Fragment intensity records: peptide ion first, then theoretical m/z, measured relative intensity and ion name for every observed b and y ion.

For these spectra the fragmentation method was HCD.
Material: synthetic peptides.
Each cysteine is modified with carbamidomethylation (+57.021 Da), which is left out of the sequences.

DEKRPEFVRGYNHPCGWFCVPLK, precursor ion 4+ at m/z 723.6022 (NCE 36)
147.1128	51	y1
187.0895	1	b3 2+
245.0768	3	b2
260.1969	21	y2
357.2496	87	y3
456.3181	6	y4
497.9161	1	b12 3+
529.2729	6	b4
543.6025	6	b13 3+
579.3067	5	b9 2+
583.7779	4	y9 2+
616.3487	9	y5
629.2969	9	b15 3+
632.3043	38	y10 2+
648.3041	17	b16 3+
689.3491	5	b11 2+
710.3305	29	b17 3+
746.3706	45	b12 2+
755.3682	6	b6
759.3533	22	b18 3+
763.4171	11	y6
812.6969	11	b19 3+
814.9000	100	b13 2+
845.7197	3	b20 3+
949.4964	4	y7
971.9525	7	b16 2+
1006.5179	14	y8
1064.9922	6	b17 2+
1138.5264	6	b18 2+
1166.5486	8	y9

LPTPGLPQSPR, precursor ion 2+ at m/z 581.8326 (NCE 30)
211.1441	27	b2
272.1717	2	y2
292.6612	4	y5 2+
312.1918	26	b3
349.2032	2	y6 2+
359.2037	2	y3
426.2403	81	y8 2+
466.2660	3	b5
476.7642	17	y9 2+
525.2905	21	y10 2+
579.3501	4	b6
584.3151	52	y5
697.3992	5	y6
754.4206	12	y7
851.4734	100	y8
952.5211	32	y9
1049.5739	6	y10

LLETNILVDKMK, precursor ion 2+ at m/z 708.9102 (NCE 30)
147.1128	33	y1
227.1754	66	b2
278.1533	6	y2
356.2180	8	b3
406.2483	15	y3
521.2752	22	y4
531.3048	6	y9 2+
571.3086	4	b5
595.8261	29	y10 2+
620.3436	28	y5
652.3682	32	y11 2+
684.3926	8	b6
733.4277	48	y6
846.5117	19	y7
960.5547	100	y8
1061.6023	49	y9
1190.6449	72	y10

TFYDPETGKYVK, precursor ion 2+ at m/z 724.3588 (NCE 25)
147.1128	9	y1
246.1812	3	y2
249.1234	71	b2
409.2445	5	y3
412.1867	12	b3
461.2556	24	y8 2+
518.7691	8	y9 2+
527.2136	37	b4
594.3610	4	y5
600.3008	62	y10 2+
601.7719	2	b10 2+
651.3060	1	b11 2+
673.8350	12	y11 2+
695.4086	6	y6
753.3090	2	b6
824.4512	3	y7
854.3567	2	b7
921.5040	100	y8
1036.5310	33	y9
1039.4731	1	b9
1199.5942	46	y10
1202.5364	4	b10
1301.6049	8	b11

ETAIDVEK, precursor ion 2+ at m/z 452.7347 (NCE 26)
147.1128	8	y1
231.0975	4	b2
276.1554	12	y2
302.1711	4	y5 2+
337.6896	5	y6 2+
375.2238	12	y3
388.2134	3	y7 2+
490.2508	100	y4
603.3348	34	y5
674.3719	42	y6
775.4196	4	y7

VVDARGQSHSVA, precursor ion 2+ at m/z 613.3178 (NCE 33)
189.1234	2	y2
199.1441	9	b2
276.1554	2	y3
314.1711	4	b3
413.2143	5	y4
456.7359	14	y9 2+
475.7438	47	b9 2+
500.2463	4	y5
514.2494	4	y10 2+
519.2598	100	b10 2+
541.3093	2	b5
563.7836	2	y11 2+
568.7940	21	b11 2+
685.3264	1	y7
726.3893	9	b7
813.4213	20	b8
912.4646	2	y9
950.4802	10	b9
1027.4916	11	y10
1037.5123	1	b10
1126.5599	2	y11

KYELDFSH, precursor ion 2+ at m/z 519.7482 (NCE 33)
156.0768	100	y1
243.1088	47	y2
292.1656	8	b2
390.1772	27	y3
421.2082	3	b3
505.2041	23	y4
534.2922	4	b4
618.2882	27	y5
649.3192	11	b5
747.3308	43	y6
796.3876	5	b6
883.4196	6	b7
910.3941	50	y7

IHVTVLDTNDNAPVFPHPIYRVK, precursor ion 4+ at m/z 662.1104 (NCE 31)
147.1128	5	y1
251.1503	31	b2
350.2187	20	b3
388.2449	15	y6 2+
440.2504	3	b8 2+
451.2664	9	b4
451.5994	23	y11 3+
456.7743	19	y7 2+
505.3007	21	y8 2+
550.3348	27	b5
554.7853	6	b10 2+
565.3456	5	y4
578.8349	20	y9 2+
628.3691	12	y10 2+
647.3253	2	b12 2+
663.4188	19	b6
676.8955	100	y11 2+
712.4141	20	y12 2+
732.3918	3	y19 3+
769.4355	11	y13 2+
775.4825	50	y6
778.4457	23	b7
818.9201	8	b15 2+
826.9490	12	y14 2+
867.4465	4	b16 2+
879.4935	10	b8
883.9705	7	y15 2+
912.5414	7	y7
984.5023	3	b18 2+
993.5364	4	b9
1009.5942	42	y8
1108.5634	5	b10
1156.6626	7	y9
1293.6433	3	b12
1352.7838	3	y11

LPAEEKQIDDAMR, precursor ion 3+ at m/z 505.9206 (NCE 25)
175.1190	5	y1
211.1441	11	b2
377.1966	5	y3
398.7136	5	b7 2+
455.2556	5	b8 2+
492.2235	14	y4
553.2690	14	y9 2+
607.2504	24	y5
617.7902	16	y10 2+
653.3088	89	y11 2+
668.3614	11	b6
701.8352	100	y12 2+
720.3345	16	y6
848.3931	8	y7

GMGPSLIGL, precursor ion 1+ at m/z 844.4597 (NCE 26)
246.0907	1	b3
302.2074	2	y3
343.1435	3	b4
415.2915	4	y4
430.1755	10	b5
543.2595	71	b6
599.3763	25	y6
656.3436	100	b7
713.3651	19	b8